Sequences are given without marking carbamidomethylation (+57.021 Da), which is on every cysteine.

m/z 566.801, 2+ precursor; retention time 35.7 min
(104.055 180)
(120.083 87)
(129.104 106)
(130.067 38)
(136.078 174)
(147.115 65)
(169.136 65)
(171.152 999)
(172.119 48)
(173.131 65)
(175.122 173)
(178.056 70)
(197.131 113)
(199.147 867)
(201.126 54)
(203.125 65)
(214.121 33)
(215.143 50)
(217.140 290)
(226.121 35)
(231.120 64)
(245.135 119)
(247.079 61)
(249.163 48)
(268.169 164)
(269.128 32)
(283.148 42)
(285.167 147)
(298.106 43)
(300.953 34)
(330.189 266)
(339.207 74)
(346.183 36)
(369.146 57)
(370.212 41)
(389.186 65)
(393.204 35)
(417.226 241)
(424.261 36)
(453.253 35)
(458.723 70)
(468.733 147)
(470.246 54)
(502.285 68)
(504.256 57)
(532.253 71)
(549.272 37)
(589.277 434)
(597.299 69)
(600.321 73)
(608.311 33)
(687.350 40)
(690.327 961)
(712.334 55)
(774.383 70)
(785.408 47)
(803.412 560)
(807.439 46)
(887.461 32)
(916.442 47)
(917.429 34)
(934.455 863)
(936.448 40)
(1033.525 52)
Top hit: VVMLTGDNQR, very strong, 99%
PTMs: none
Molecular formula: C46H81N15O16S
Monoisotopic mass: 1131.5706 Da
Explained intensity: 72%
Bonds covered: 8 of 9
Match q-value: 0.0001
Measured neutral mass: 1131.587 Da
Residues whose order the peaks leave open: N8-Q9
Peak annotations:
(104.055 180) "immonium M"
(120.083 87) "unknown"
(129.104 106) "unknown"
(130.067 38) "unknown"
(136.078 174) "unknown"
(147.115 65) "unknown"
(169.136 65) "unknown"
(171.152 999) "a(2)"
(172.119 48) "unknown"
(173.131 65) "unknown"
(175.122 173) "y(1)"
(178.056 70) "unknown"
(197.131 113) "int. LT-H2O"
(199.147 867) "b(2)"
(201.126 54) "unknown"
(203.125 65) "int. VM-CO"
(214.121 33) "unknown"
(215.143 50) "int. LT"
(217.140 290) "int. ML-CO"
(226.121 35) "unknown"
(231.120 64) "int. VM"
(245.135 119) "int. ML"
(247.079 61) "unknown"
(249.163 48) "unknown"
(268.169 164) "unknown"
(269.128 32) "unknown"
(283.148 42) "unknown"
(285.167 147) "unknown"
(298.106 43) "unknown"
(300.953 34) "unknown"
(330.189 266) "b(3)"
(339.207 74) "unknown"
(346.183 36) "int. MLT"
(369.146 57) "unknown"
(370.212 41) "unknown"
(389.186 65) "unknown"
(393.204 35) "y(7)-H2O^2"
(417.226 241) "y(3)"
(424.261 36) "unknown"
(453.253 35) "unknown"
(458.723 70) "y(8)-H2O^2"
(468.733 147) "unknown"
(470.246 54) "unknown"
(502.285 68) "unknown"
(504.256 57) "unknown"
(532.253 71) "y(4)"
(549.272 37) "unknown"
(589.277 434) "y(5)"
(597.299 69) "unknown"
(600.321 73) "unknown"
(608.311 33) "unknown"
(687.350 40) "unknown"
(690.327 961) "y(6)"
(712.334 55) "unknown"
(774.383 70) "unknown"
(785.408 47) "y(7)-H2O"
(803.412 560) "y(7)"
(807.439 46) "unknown"
(887.461 32) "unknown"
(916.442 47) "y(8)-H2O"
(917.429 34) "y(8)-NH3"
(934.455 863) "y(8)"
(936.448 40) "unknown"
(1033.525 52) "y(9)"

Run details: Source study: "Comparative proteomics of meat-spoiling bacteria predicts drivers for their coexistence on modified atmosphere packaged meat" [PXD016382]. Sample conditions: material: bacterial cells; medium: meat simulation medium; time: exponential growth phase. Proteins were proteolysed with trypsin. Spectra were acquired by HCD fragmentation; the instrument was Q Exactive HF-X.